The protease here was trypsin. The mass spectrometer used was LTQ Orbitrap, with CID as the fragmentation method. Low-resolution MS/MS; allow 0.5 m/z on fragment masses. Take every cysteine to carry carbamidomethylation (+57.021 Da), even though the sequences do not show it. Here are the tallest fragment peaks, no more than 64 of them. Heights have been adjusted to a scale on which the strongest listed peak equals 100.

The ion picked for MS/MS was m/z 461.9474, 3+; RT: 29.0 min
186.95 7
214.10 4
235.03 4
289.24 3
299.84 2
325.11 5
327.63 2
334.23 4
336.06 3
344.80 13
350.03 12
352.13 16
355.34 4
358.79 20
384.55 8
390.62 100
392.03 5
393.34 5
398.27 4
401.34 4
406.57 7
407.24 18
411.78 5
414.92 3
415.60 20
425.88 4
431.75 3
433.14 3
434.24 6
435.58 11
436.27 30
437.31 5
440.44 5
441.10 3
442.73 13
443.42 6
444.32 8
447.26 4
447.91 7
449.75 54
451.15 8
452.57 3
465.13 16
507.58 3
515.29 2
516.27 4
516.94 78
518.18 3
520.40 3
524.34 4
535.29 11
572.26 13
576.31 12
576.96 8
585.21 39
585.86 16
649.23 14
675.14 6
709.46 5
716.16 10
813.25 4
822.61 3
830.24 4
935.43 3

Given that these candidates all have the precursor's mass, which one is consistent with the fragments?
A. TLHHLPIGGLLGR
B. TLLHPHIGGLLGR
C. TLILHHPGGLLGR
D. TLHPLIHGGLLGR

The answer is TLHPLIHGGLLGR, option D.

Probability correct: 0.99
Peak identities:
214.10 y2-H2O
352.13 b3
355.34 y7 2+
390.62 y11 3+
407.24 b7 2+
411.78 y8 2+
435.58 b8 2+
515.29 y5
516.94 y10 2+
520.40 b10 2+
572.26 y6
576.96 b11 2+
585.21 y11 2+
709.46 y7
935.43 y9